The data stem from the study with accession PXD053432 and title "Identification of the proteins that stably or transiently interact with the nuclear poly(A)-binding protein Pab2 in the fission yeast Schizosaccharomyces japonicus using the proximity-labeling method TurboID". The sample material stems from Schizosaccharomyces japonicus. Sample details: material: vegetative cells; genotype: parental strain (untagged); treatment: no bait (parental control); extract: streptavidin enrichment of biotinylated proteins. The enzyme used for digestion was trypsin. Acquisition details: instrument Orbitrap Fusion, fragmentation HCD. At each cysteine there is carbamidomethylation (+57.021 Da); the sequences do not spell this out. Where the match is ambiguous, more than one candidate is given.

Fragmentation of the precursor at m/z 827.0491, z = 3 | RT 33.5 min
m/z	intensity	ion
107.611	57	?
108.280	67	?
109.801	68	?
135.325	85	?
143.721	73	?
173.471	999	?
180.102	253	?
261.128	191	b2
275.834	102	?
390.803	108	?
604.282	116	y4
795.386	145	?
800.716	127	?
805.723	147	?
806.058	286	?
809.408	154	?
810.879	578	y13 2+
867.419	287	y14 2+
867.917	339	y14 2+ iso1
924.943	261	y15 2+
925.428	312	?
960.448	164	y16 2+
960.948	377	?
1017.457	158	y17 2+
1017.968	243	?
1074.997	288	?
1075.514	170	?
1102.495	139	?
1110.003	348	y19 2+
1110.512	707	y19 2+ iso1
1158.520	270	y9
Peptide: IM(+15.99)ANNADLPIDHPDVQDEYHR (probable)
Modifications: oxidation on M2
Molecular formula: C105H159N31O37S
Calculated mass: 2478.1234 Da
Precursor mass error: +0.8 ppm
Intensity explained: 45%
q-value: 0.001
Protein match: Hexose transporter Ght2 (ght2, B6JUT2)
Protein positions: 218-238